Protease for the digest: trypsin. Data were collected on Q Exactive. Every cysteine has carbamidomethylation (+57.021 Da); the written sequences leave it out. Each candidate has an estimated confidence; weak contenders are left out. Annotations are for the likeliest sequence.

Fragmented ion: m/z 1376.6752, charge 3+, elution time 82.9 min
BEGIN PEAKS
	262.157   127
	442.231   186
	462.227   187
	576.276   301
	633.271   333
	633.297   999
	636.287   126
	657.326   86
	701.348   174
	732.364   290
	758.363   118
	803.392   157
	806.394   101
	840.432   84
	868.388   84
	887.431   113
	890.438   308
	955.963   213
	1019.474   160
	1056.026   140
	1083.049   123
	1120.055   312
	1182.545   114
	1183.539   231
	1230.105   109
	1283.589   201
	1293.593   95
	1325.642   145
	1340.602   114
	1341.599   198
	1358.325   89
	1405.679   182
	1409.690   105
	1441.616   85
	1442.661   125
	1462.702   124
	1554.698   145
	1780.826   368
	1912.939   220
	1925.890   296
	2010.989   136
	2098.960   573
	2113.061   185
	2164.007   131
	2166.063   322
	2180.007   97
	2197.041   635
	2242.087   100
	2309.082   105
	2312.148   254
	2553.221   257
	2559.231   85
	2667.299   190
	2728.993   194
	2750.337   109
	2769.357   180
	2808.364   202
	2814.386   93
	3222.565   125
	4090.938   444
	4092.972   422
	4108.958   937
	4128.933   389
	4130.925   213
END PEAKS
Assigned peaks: y6 (732.364) | y24 (2559.231) | y27^2 (1409.690) | b6 (633.271) | b11 (1182.545) | y21-NH3 (2242.087)
Call: VN(deam)STTEAN(deam)IHLKDGSSVNTAKAQPAQEVAAVDFESNNIR
Match probability: 40%
Lower-ranked matches: RHTTSTLSAHVSANAGGGGGGPGSVMSMRTVGGGAGSM(ox)SVGVVGR (prob. 20%)
More than one peptide fits the precursor and some of the fragments.
Measured neutral mass: 4127.004 Da